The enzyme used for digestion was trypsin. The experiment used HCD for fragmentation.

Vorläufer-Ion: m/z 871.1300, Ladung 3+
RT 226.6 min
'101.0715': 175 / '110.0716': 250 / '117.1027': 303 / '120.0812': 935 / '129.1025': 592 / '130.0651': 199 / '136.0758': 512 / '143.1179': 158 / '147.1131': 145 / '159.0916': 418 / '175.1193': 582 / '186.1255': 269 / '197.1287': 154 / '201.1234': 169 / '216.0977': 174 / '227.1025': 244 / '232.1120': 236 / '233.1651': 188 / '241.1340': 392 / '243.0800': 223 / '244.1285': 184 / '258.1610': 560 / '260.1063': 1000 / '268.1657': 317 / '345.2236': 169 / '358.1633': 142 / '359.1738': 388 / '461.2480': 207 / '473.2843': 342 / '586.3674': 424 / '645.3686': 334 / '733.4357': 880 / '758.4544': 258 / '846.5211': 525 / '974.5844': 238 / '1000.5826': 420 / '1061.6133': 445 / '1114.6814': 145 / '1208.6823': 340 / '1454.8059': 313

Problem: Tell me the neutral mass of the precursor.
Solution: The neutral mass is 2610.368 Da, from (m/z − 1.00728) × 3.

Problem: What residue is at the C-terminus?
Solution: Arginine, written R.

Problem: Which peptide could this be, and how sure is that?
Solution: VC[Carbamidomethyl]VIDEIGKM[Oxidation]ELFSQLFIQAVR (confidence 99%)

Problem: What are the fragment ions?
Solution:
175.1193 → y1 +R
345.2236 → y3 +AV
473.2843 → y4 +Q
586.3674 → y5 +I
733.4357 → y6 +F
846.5211 → y7 +L
974.5844 → y8 +Q
1061.6133 → y9 +S
1208.6823 → y10 +F
260.1063 → b2 +VC[Carbamidomethyl]
359.1738 → b3 +V
232.1120 → a2
186.1255 → internal GK
216.0977 → internal SQ
358.1633 → internal IDE
101.0715 → immonium Q
120.0812 → immonium F

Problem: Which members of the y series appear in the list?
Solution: y1, y3, y4, y5, y6, y7, y8, y9 and y10.